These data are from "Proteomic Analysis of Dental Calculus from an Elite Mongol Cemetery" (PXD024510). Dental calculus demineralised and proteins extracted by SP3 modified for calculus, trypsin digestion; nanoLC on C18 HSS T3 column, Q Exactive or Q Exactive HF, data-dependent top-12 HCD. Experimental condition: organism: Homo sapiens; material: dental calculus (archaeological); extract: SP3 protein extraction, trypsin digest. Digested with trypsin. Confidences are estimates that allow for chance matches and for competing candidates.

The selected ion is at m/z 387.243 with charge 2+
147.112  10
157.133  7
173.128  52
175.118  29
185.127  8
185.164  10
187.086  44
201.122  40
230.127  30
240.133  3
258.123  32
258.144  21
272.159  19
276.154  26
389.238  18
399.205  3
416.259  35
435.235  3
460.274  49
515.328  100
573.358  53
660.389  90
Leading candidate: LSIAIQ[Deamidated]K (confidence 95%)
PTMs: deamidation on Q6 | Calculated mass: 772.4695 Da | Explained intensity: 58% | Bonds covered: 6 of 6
Peak annotations:
m/z 147.112: y1
m/z 276.154: y2
m/z 389.238: y3
m/z 460.274: y4
m/z 573.358: y5
m/z 660.389: y6
m/z 201.122: b2
m/z 258.144: y2-H2O
m/z 173.128: a2
m/z 157.133: int(IA-CO)
m/z 185.127: int(IA)
m/z 272.159: int(SIA)